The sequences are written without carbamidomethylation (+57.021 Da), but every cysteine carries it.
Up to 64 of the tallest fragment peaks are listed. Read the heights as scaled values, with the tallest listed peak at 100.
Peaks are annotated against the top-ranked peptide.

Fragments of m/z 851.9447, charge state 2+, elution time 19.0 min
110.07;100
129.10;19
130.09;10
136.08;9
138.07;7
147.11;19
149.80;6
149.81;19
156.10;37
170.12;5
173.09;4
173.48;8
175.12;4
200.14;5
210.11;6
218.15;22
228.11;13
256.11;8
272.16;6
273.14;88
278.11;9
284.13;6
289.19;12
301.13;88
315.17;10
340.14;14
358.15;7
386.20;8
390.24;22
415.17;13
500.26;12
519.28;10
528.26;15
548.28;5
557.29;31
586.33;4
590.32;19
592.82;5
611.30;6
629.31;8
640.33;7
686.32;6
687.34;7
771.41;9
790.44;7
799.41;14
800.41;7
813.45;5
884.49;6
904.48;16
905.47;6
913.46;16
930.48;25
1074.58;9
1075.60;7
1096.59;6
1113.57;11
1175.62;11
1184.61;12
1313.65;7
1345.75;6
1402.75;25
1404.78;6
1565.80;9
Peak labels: 147.11 is y1; 218.15 is y2; 289.19 is y3; 390.24 is y4; 519.28 is y5; 590.32 is y6; 790.44 is y7; 904.48 is y8; 1074.58 is y10; 1175.62 is y11; 1345.75 is y13; 1402.75 is y14; 301.13 is b2; 358.15 is b3; 415.17 is b4; 528.26 is b5; 629.31 is b6; 686.32 is b7; 799.41 is b8; 913.46 is b9; 1113.57 is b10; 557.29 is b10(2+); 1184.61 is b11; 1313.65 is b12; 129.10 is y1-H2O; 130.09 is y1-NH3; 200.14 is y2-H2O; 272.16 is y3-NH3; 340.14 is b3-H2O; 611.30 is b6-H2O; 548.28 is b10-H2O(2+); 273.14 is a2; 500.26 is a5; 771.41 is a8; 173.09 is internal TA; 278.11 is internal YGG; 315.17 is internal NK(lac); 386.20 is internal NK(lac)A; 110.07 is immonium H; 136.08 is immonium Y
Possible identities:
#1 HYGGLTGLNK(lac)AETAAK | 90%
Modifications: lactylation on K10; Error: +3.7 ppm; Explained intensity: 77%; Backbone bonds with an ion: 14 of 15; Observed mass: 1701.875 Da; Order taken from the database: H1-Y2

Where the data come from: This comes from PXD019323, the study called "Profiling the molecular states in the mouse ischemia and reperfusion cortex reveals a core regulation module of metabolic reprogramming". Sample organism: Mus musculus. The proteins underwent trypsin digestion. Measured on Q Exactive Plus (HCD).